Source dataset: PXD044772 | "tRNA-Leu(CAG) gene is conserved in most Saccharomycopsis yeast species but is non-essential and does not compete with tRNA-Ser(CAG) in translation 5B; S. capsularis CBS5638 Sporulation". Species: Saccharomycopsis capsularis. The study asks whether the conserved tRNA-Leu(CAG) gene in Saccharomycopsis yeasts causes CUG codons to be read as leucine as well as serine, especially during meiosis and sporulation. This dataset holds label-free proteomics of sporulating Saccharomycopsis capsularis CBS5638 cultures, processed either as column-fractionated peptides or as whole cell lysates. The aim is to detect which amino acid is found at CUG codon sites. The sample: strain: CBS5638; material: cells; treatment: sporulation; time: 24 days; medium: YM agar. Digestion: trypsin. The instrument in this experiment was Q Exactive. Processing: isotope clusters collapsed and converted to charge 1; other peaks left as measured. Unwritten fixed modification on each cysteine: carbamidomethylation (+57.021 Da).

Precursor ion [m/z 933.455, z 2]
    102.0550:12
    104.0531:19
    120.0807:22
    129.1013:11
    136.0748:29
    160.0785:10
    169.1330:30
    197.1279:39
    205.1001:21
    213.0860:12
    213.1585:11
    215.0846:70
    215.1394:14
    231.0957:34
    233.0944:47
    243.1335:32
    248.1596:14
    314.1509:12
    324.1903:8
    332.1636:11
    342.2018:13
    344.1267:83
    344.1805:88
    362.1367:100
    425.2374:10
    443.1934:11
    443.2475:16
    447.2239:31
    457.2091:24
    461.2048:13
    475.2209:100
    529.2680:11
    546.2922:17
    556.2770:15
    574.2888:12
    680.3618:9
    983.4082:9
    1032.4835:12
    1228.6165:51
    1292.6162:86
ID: MTELVPVLSEAM[Oxidation]WDTK
Confidence: high, 90%
Mods: oxidation on M12; Molecular formula: C82H132N18O27S2; Monoisotopic mass: 1864.8951 Da; Intensity explained: 87%; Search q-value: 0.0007; Measured neutral mass: 1864.895 Da; Residues the ladder does not order: M1-T2, P6-L8, S9-D14, T15-K16
Fragment ions: {"imm E": 102.0550, "imm M": 104.0531, "y1-H2O": 129.1013, "internal VP-CO": 169.1330, "internal VP": 197.1279, "a2": 205.1001, "internal TE-H2O": 213.0860, "internal LV": 213.1585, "b2-H2O": 215.0846, "internal EL-CO": 215.1394, "internal TE": 231.0957, "b2": 233.0944, "internal EL": 243.1335, "y2": 248.1596, "internal ELV-H2O": 324.1903, "internal ELV": 342.2018, "b3-H2O": 344.1267, "internal TEL": 344.1805, "b3": 362.1367, "internal TELV": 443.2475, "a4": 447.2239, "b4-H2O": 457.2091, "b4": 475.2209, "a5": 546.2922, "b5-H2O": 556.2770, "b5": 574.2888, "y8": 983.4082, "y11-CH4SO": 1228.6165, "y11": 1292.6162}